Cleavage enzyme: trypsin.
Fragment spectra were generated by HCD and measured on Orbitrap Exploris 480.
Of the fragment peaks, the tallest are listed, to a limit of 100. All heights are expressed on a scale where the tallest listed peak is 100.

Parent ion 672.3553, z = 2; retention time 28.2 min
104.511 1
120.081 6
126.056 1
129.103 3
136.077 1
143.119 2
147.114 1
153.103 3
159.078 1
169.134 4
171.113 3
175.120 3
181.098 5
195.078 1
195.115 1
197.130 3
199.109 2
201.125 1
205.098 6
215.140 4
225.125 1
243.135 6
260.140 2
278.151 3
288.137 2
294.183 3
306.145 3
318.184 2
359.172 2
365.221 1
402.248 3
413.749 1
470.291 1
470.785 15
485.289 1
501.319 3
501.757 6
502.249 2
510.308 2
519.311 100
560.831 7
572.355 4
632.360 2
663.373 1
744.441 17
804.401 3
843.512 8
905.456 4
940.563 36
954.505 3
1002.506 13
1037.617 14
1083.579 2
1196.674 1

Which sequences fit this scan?
ELVPTGDFVNPR - 99%

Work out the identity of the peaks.
y1 at 175.120; y4 at 485.289; y5 at 632.360; y7 at 804.401; y8 at 905.456; y9 at 1002.506; y9^2 at 501.757; b2 at 243.135; y10-H2O at 1083.579; b2-H2O at 225.125; a2 at 215.140; imm(F) at 120.081